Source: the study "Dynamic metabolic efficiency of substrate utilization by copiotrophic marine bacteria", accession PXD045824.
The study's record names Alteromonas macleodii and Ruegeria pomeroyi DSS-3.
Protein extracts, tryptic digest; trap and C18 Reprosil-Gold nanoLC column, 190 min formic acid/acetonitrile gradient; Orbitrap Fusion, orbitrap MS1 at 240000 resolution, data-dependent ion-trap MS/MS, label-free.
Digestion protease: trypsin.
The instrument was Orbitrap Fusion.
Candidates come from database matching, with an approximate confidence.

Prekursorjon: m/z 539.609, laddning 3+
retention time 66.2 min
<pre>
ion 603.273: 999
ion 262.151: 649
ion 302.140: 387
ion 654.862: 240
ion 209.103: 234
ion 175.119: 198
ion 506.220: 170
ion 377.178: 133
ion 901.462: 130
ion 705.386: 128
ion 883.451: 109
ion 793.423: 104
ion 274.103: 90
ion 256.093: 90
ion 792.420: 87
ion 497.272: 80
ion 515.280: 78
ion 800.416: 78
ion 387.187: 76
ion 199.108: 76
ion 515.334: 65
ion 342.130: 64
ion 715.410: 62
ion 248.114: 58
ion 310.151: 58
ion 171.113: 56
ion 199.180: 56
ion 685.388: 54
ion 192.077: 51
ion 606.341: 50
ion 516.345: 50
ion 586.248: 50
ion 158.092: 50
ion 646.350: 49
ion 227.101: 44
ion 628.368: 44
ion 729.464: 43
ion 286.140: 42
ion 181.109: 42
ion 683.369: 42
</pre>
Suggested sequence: GSEIKGLDTLPEDSR
Confidence in the match: 99%
Mods: none; Backbone bonds with an ion: 11 of 14; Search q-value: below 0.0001; Source protein: Phosphoribosylamine--glycine ligase (purD, Q5LTR8); Location: 344-358; Taxon: Ruegeria pomeroyi; Observed mass: 1615.805 Da; Order not fixed by the main ion series: G1-E3, G6-L7
Peaks accounted for:
mz,ion
158.09,y1-NH3
171.11,int(GL)
175.12,y1
199.11,int(PE-CO)
227.10,int(PE)
256.09,b3-H2O
262.15,y2
274.10,b3
286.14,int(GLD)
302.14,y5²⁺
342.13,int(PED)
377.18,y3
387.19,b4
497.27,b5-H2O
506.22,y4
515.28,b5
586.25,y5-NH3
603.27,y5
685.39,b7
800.42,b8
883.45,b9-H2O
901.46,b9